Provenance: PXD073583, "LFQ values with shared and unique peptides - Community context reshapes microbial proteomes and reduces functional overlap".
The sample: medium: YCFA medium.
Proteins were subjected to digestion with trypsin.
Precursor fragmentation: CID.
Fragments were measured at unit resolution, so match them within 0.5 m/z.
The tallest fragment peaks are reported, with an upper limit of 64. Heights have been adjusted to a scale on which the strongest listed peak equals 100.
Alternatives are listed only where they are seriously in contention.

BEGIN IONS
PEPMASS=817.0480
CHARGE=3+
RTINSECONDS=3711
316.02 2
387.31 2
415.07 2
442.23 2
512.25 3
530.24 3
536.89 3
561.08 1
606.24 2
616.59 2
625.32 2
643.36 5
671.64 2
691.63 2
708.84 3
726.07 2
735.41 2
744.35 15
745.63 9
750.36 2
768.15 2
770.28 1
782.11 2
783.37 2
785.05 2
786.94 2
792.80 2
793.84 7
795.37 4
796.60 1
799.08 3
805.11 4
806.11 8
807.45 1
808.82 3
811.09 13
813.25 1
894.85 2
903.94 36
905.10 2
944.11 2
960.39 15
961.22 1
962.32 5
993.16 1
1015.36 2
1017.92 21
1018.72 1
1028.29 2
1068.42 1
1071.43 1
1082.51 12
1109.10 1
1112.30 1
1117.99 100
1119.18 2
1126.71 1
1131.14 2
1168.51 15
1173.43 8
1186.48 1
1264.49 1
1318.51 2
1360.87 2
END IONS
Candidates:
  ITAEDIYGVATEDSYSKEDASGK | 99%
Modifications: none
Calculated mass: 2448.1180 Da
Error: +1.7 ppm
Cleavages seen: 9 of 22
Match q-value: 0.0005
Protein: Ig-like domain (Group 3) (SAMN02745229_03264, A0A1M6C3D4)
Protein positions: 255-277
Order not shown by the fragments: Y7-G8, T11-K23
Peak assignments: 1117.99 is y21^2; 903.94 is y17^2; 1017.92 is y19^2; 960.39 is y18^2; 1168.51 is y22^2; 744.35 is y14^2; 811.09 is precursor-H2O^3; 1082.51 is y20^2; 745.63 is y21^3; 793.84 is y15^2; 962.32 is b9; 643.36 is b6; 512.25 is b5-H2O; 530.24 is b5; 708.84 is y13^2; 894.85 is y17-H2O^2; 1015.36 is b10-H2O; 735.41 is y14-H2O^2